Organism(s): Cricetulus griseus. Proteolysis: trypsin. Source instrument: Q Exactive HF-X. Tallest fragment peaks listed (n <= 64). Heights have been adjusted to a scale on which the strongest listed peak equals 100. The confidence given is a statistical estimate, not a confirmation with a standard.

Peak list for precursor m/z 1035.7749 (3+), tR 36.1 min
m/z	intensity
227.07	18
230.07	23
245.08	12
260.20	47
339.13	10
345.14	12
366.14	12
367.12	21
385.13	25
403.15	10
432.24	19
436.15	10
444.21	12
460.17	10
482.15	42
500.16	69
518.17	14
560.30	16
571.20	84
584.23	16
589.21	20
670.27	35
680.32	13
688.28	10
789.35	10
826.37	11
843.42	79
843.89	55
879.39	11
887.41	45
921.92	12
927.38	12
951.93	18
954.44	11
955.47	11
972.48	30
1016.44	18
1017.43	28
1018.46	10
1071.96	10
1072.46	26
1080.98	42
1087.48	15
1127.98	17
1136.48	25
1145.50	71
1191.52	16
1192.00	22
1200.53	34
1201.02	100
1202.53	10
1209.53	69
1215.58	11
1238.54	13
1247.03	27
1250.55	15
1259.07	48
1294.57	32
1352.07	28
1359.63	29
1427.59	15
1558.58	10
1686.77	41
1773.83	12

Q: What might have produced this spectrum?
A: EN(deam)GTDAVQEEEESPTEGSKDEPGEQGDLK
Probability: 95%

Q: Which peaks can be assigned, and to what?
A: 1201.02 (y22-NH3 2+); 571.20 (b6-H2O); 843.42 (y8); 1145.50 (y21 2+); 500.16 (b5-H2O); 1209.53 (y22 2+); 843.89 (y16 2+); 1259.07 (y23 2+); 260.20 (y2); 887.41 (y17 2+); 1080.98 (y20 2+); 1686.77 (y16); 670.27 (b7-H2O); 1200.53 (y22-H2O 2+); 1294.57 (y24 2+); 1359.63 (y13); 1352.07 (y25 2+); 1072.46 (y20-NH3 2+); 1136.48 (y21-H2O 2+); 385.13 (b4-H2O); 589.21 (b6); 432.24 (y4); 951.93 (y18 2+); 1016.44 (y19 2+); 227.07 (b2-H2O); 584.23 (internal-PGEQGD); 560.30 (y5); 1087.48 (y10); 1250.55 (y23-NH3 2+); 518.17 (b5); 680.32 (y13 2+); 345.14 (internal-GTDA); 245.08 (b2); 1773.83 (y17); 927.38 (b9-H2O); 1215.58 (y11); 954.44 (y9-H2O); 403.15 (b4); 1071.96 (y20-H2O 2+); 688.28 (b7)

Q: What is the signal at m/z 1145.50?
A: mz=1145.50; ion=y21 2+; description=the last 21 residues (EEEESPTEGSKDEPGEQGDLK), charge 2+